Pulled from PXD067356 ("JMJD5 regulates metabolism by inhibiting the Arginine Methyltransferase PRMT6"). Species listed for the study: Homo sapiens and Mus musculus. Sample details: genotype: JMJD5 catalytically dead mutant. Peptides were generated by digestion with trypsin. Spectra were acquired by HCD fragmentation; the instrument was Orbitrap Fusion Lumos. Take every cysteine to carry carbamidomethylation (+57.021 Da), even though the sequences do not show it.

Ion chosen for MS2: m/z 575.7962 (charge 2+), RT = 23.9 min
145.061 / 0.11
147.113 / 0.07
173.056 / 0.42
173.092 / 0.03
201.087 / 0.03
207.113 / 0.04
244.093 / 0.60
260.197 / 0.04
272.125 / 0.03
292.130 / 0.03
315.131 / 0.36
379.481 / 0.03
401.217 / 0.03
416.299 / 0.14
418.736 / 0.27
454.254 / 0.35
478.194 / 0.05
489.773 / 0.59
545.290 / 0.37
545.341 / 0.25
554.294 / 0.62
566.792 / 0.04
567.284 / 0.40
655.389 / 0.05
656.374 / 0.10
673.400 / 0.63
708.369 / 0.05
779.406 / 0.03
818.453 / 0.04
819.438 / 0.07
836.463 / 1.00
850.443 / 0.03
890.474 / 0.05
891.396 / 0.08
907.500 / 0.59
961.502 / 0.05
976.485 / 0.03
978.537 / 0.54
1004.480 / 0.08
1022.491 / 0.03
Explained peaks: 836.463 y6, 673.400 y5, 244.093 b2, 907.500 y7, 489.773 y8^2, 978.537 y8, 173.056 b1, 567.284 parent-NH3^2, 315.131 b3, 454.254 y7^2, 418.736 y6^2, 545.341 y4, 416.299 y3, 145.061 a1, 656.374 y5-NH3, 1004.480 b8, 891.396 b7, 819.438 y6-NH3, 147.113 y1, 655.389 y5-H2O, 961.502 y8-NH3, 890.474 y7-NH3, 478.194 b4, 566.792 parent-H2O^2, 818.453 y6-H2O, 260.197 y2, 976.485 a8, 292.130 internal-YQ
Putative peptide: [+43.0058]-EAAYQERLK 0.90
Mods: carbamylation on the N-terminus; Theoretical neutral mass: 1149.5778 Da; Mass error: +0.0 ppm; Share of listed intensity explained: 84%; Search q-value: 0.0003; Precursor neutral mass: 1149.578 Da